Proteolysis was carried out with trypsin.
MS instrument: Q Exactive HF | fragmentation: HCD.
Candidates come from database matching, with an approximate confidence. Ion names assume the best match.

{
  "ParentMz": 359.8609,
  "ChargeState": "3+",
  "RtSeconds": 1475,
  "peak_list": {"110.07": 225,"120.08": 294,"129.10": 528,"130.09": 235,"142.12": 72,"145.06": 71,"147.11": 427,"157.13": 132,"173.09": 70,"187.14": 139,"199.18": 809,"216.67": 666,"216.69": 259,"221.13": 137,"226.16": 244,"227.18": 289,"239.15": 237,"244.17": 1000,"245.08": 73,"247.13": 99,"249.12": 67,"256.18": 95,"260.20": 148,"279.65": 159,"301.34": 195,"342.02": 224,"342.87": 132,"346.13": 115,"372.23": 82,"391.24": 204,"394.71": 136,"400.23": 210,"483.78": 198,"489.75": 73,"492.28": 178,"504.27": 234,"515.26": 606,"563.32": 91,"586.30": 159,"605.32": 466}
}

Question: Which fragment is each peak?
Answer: y1 at 147.11 | y2 at 244.17 | y3 at 391.24 | y4 at 492.28 | y5 at 563.32 | y9(2+) at 489.75 | b2 at 256.18 | b4 at 400.23 | b5 at 515.26 | b6 at 586.30 | y1-H2O at 129.10 | y1-NH3 at 130.09 | y2-H2O at 226.16 | b2-NH3 at 239.15 | a4 at 372.23 | immonium F at 120.08

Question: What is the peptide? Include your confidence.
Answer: VRSGDATFPK
Confidence in the match: 99%
Lower-ranked matches: none in contention

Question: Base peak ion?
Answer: m/z 244.17 is due to y2, that is, the last 2 residues (PK), charge 1+.